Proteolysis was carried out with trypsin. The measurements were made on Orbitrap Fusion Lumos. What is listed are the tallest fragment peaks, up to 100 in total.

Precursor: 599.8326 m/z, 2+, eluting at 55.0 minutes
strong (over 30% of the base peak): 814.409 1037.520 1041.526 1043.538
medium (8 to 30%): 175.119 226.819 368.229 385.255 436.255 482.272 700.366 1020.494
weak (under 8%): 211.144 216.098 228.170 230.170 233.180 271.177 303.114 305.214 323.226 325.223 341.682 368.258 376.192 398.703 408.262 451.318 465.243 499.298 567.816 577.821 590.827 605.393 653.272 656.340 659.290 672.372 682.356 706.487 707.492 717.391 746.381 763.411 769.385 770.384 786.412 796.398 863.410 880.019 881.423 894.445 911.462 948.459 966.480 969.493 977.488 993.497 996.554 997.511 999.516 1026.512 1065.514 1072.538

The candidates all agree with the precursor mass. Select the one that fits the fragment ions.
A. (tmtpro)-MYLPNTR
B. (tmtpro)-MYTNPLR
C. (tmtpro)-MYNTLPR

B ((tmtpro)-MYTNPLR).

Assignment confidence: 98%
Explained peaks: 814.409: b4 | 368.229: y3-17 | 175.119: y1 | 700.366: b3 | 436.255: b1 | 385.255: y3 | 482.272: y4-17 | 763.411: y6 | 682.356: b3-18 | 499.298: y4 | 786.412: a4 | 796.398: b4-18 | 305.214: cleaved tag | 911.462: b5 | 408.262: a1 | 271.177: y2-17 | 590.827: p-18^2 | 746.381: y6-17 | 672.372: a3